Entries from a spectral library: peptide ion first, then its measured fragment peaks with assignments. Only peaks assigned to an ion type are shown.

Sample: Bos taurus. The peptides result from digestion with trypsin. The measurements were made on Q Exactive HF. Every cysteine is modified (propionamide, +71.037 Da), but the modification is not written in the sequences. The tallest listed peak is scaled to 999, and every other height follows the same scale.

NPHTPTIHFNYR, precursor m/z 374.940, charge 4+
110.072 999 immonium H
120.081 756 immonium F
136.076 554 immonium Y
175.119 483 y1
338.181 151 y2
368.680 696 y5²⁺
425.224 249 y6²⁺
429.218 130 y10³⁺
452.226 177 y3
461.571 162 y11³⁺
524.269 320 y8²⁺
574.791 200 y9²⁺
599.290 614 y4
736.354 227 y5
Est. probability: 0.99

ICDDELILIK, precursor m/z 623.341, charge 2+
86.097 999 immonium L/I
102.055 30 immonium E
129.102 132 y1-H2O
130.086 70 y1-NH3
147.113 162 y1
260.143 183 a2
260.196 74 y2
288.139 97 b2
290.079 48 CD internal
358.160 30 DEL internal
360.103 20 DDE internal
373.280 106 y3
405.107 25 CDD internal
471.241 35 DELI internal
473.186 73 DDEL internal
486.366 47 y4
534.148 34 CDDE internal
566.797 39 y9²⁺
599.446 34 y5
647.231 35 b5
728.485 21 y6
760.316 51 b6
843.514 43 y7
873.402 48 b7
958.545 195 y8
986.484 22 b8
1132.590 161 y9
Est. probability: 0.99

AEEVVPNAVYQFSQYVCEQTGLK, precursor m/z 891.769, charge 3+
201.087 686 b2
201.124 290 y4-NH3²⁺
283.141 426 PNA internal
330.129 830 b3
379.160 251 SQY internal
382.208 505 VPNA internal
418.264 259 y4
429.197 979 b4
500.268 210 a5
528.266 215 b5
673.331 196 PNAVYQ internal
675.365 351 y6
849.417 999 y7
948.474 585 y8
1073.516 315 y18²⁺
1111.546 590 y9
1239.589 295 y10
1326.627 458 y11
1473.681 340 y12
1601.767 241 y13
1764.843 228 y14
Est. probability: 0.99

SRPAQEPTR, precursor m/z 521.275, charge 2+
84.044 56 immonium E-H2O
101.071 71 immonium Q
112.087 83 immonium R-NH3
129.111 46 immonium R
158.092 114 y1-NH3
175.119 584 y1
199.107 59 PT internal
227.113 716 b2-NH3
244.140 590 b2
356.192 128 y3-NH3
373.218 525 y3
399.707 355 y7²⁺
512.264 205 prec-H2O²⁺
540.285 135 b5
630.323 84 y5
641.332 132 a6
669.329 479 b6
798.408 999 y7
839.433 64 a8
867.430 112 b8
Est. probability: 0.99